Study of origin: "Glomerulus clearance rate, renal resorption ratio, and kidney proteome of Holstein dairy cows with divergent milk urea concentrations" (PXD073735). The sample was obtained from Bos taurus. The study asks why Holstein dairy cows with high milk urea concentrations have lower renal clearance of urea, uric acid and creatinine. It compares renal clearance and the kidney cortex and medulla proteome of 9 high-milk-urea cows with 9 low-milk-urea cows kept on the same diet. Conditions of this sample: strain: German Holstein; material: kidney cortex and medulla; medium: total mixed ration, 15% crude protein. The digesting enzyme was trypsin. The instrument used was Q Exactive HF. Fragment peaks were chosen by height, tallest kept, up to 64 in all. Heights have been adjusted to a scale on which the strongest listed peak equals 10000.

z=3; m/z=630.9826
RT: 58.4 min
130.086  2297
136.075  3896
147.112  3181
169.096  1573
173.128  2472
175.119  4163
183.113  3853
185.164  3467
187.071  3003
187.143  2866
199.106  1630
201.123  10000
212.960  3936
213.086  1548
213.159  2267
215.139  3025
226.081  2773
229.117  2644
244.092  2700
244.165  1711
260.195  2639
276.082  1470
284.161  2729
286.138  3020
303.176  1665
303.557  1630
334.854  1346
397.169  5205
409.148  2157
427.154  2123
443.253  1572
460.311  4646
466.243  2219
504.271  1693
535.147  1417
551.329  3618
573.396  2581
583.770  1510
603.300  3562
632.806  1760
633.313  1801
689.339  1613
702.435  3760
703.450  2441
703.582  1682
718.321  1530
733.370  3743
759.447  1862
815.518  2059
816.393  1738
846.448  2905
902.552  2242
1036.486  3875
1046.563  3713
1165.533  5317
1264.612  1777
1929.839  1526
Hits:
- EVADVLVEGYNVHYGAR 0.99
Modifications: none
Formula: C84H127N23O27
Calculated mass: 1889.9272 Da
Explained intensity: 34%
Bond coverage: 9 of 16
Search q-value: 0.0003
Species: Bos taurus
Precursor neutral mass: 1889.926 Da
Marked peaks:
- 175.119: y1
- 303.176: y3
- 466.243: y4
- 603.300: y5
- 1036.486: y9
- 1165.533: y10
- 1264.612: y11
- 632.806: y11 2+
- 689.339: y12 2+
- 229.117: b2
- 397.169: b4-H2O
- 201.123: a2
- 286.138: int. VAD
- 136.075: imm Y
- 633.313: y11 2+ 13C